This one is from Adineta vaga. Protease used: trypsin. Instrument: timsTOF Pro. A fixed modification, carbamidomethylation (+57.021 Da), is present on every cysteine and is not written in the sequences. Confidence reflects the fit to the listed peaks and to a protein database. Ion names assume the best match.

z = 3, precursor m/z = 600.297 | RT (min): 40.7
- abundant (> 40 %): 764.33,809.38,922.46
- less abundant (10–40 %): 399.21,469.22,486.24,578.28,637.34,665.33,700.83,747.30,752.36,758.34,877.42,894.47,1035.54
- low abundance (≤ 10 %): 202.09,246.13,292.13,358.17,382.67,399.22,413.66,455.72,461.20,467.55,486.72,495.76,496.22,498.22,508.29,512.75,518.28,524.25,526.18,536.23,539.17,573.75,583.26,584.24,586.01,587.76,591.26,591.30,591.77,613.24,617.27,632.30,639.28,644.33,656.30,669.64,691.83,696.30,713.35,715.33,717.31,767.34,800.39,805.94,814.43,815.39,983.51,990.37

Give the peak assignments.
399.21 y3 +HSR, 486.24 y4 +S, 764.33 y6 +YD, 382.67 y6 2+, 877.42 y7 +I, 495.76 y8 2+ +L, 632.30 y11 2+ +ESG, 758.34 y13 2+ +DH, 399.22 b4, 665.33 b6 +HE, 752.36 b7 +S, 809.38 b8 +G, 922.46 b9 +L, 1035.54 b10 +I, 518.28 b10 2+, 700.83 b13 2+ +YDS, 469.22 y4-NH3, 583.26 y5-H2O, 584.24 y5-NH3, 292.13 y5-H2O 2+, 747.30 y6-NH3, 691.83 b13-H2O 2+, 894.47 a9

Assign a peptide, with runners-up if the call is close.
GLIDHESGLIYDSHSR
Estimated confidence: 99%

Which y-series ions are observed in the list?
y3, y4, y6, y7, y8, y11 and y13.